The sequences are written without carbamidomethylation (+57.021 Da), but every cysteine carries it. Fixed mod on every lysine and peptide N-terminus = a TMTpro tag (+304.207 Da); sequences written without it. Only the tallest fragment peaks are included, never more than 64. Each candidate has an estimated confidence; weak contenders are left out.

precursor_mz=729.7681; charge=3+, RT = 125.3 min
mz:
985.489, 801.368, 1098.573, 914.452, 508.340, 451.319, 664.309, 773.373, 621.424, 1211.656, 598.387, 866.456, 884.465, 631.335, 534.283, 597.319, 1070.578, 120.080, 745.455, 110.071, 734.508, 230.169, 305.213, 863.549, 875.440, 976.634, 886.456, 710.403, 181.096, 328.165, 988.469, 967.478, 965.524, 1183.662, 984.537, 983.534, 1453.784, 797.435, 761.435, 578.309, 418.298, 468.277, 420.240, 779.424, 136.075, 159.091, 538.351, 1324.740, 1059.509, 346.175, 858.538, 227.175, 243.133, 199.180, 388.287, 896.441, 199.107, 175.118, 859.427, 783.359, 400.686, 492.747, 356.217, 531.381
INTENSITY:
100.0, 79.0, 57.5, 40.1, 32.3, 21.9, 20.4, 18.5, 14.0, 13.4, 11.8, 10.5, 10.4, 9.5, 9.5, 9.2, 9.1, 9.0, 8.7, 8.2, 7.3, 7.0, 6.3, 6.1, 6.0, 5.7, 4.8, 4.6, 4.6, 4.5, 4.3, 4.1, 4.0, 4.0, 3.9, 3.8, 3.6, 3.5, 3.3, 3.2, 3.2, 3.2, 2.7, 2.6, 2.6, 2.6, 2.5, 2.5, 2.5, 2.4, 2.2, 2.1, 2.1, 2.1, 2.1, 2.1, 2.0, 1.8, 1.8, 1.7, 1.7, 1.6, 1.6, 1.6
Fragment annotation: y1 = 451.319, y2 = 508.340, y3 = 621.424, y4 = 734.508, y5 = 863.549, y6 = 976.634, b1 = 420.240, b3 = 664.309, b4 = 801.368, b5 = 914.452, b6 = 985.489, b7 = 1098.573, b8 = 1211.656, b9 = 1324.740, b10 = 1453.784, b4-H2O = 783.359, b5-H2O = 896.441, b6-H2O = 967.478, a4 = 773.373, a5 = 886.456, a7 = 1070.578, a8 = 1183.662, int LI-CO = 199.180, int LI = 227.175, int IE = 243.133, int IIE = 356.217, imm H = 110.071, whole tag = 305.213
Hits: {"DEDHIALIIELLGK": "firm"}
Chemical formula: C87[13C]14H169N19[15N]4O29
Theoretical neutral mass: 2186.2808 Da
Share of listed intensity explained: 74%
Likely co-fragmented peptide: YEISSVPTFLFFK (3+, m/z 729.42): b2 = 597.319, y2 = 598.387, b3 = 710.403, y3 = 745.455, b4 = 797.435, y4 = 858.538, b5 = 884.465, b6 = 983.534

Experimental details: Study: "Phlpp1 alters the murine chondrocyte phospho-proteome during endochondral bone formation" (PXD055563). Organism of origin: Mus musculus. Sample details: material: chondrocytes; extract: total protein (unenriched); fraction: 11. The proteins were cleaved with trypsin. Tandem mass spectra were obtained on Orbitrap Fusion Lumos.